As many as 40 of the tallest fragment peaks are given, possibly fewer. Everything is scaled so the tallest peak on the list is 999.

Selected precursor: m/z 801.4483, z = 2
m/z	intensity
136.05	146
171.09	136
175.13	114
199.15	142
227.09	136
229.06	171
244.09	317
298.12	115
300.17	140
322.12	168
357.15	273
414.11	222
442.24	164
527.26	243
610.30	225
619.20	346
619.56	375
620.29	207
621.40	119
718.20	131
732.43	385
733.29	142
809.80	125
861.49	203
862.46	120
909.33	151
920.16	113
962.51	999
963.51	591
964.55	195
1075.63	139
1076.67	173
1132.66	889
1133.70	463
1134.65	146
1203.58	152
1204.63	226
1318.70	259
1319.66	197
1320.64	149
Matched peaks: 171.09: b2 | 175.13: y1 | 322.12: y2 | 442.24: a5 | 527.26: b6 | 619.56: y5 | 732.43: y6 | 733.29: y6 iso1 | 861.49: y7 | 862.46: y7 iso1 | 962.51: y8 | 963.51: y8 iso1 | 1075.63: y9 | 1132.66: y10 | 1133.70: y10 iso1 | 1203.58: y11 | 1318.70: y12 | 1319.66: y12 iso1
Candidate sequences:
- GLIDAGITEIPSIFR 0.99
Molecular formula: C73H120N18O22 | Mass error: -0.3 ppm | Matched intensity: 59% | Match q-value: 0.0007 | Measured neutral mass: 1600.882 Da | Order not shown by the fragments: G1-L2, P11-I13

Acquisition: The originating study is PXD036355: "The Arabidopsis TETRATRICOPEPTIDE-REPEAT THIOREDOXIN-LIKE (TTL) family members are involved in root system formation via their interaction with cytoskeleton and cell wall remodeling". In terms of species, the sample is from Arabidopsis thaliana. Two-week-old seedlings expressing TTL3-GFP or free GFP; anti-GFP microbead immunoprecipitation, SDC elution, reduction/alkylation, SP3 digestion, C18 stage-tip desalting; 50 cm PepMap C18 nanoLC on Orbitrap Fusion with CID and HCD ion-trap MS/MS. Sample conditions: material: seedlings (2-week-old); extract: anti-GFP immunoprecipitate. Proteolysis: trypsin. Acquisition was done on Orbitrap Fusion. Fragments were measured at unit resolution, so match them within 0.5 m/z.